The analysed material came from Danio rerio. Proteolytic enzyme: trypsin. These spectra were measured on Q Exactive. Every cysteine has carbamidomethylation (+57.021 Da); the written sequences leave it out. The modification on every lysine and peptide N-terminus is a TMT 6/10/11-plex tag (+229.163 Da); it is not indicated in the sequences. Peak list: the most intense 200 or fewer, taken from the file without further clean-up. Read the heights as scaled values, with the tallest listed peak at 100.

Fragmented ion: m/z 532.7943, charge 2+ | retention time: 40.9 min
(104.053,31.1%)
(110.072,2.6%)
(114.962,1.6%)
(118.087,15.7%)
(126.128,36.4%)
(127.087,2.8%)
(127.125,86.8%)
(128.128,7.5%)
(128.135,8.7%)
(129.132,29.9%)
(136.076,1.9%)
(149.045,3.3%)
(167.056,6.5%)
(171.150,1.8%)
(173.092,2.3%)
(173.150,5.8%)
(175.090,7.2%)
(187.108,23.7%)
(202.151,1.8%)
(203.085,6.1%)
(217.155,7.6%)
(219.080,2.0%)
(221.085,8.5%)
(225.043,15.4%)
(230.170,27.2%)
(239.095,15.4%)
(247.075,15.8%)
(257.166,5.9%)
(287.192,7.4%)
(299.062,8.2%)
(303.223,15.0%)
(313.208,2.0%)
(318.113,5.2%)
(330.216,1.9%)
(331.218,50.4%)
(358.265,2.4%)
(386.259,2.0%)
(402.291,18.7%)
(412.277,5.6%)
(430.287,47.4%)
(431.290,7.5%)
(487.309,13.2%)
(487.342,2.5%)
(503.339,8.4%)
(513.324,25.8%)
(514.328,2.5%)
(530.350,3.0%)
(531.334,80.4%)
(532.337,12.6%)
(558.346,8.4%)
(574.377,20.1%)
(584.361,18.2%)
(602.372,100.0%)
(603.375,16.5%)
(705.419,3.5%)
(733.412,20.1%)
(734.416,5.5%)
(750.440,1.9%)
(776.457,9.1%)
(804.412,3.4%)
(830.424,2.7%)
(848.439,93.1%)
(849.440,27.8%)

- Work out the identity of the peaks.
  imm M = 104.053 | y1 = 118.087 | reporter = 126.128 | reporter = 127.125 | reporter = 128.128 | reporter = 128.135 | reporter = 129.132 | TA internal = 173.092 | AM-CO internal = 175.090 | AM internal = 203.085 | y2 = 217.155 | MD-CO internal = 219.080 | intact tag = 230.170 | MD internal = 247.075 | a1 = 303.223 | AMD internal = 318.113 | b1 = 331.218 | a2 = 402.291 | b2-H2O = 412.277 | b2 = 430.287 | b2 isotope = 431.290 | a3 = 503.339 | b3-H2O = 513.324 | b3-H2O isotope = 514.328 | a4 = 574.377 | b4-H2O = 584.361 | b4 = 602.372 | b4 isotope = 603.375 | a5 = 705.419 | b5 = 733.412 | b5 isotope = 734.416 | b6-H2O = 830.424 | b6 = 848.439 | b6 isotope = 849.440

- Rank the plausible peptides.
  TVTAMDVV, 0.99

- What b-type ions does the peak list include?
  b1, b2, b4, b5 and b6.

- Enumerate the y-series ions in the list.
  y1 and y2.

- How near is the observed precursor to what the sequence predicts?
  Error in ppm: -4.3 (calculated m/z 532.7966).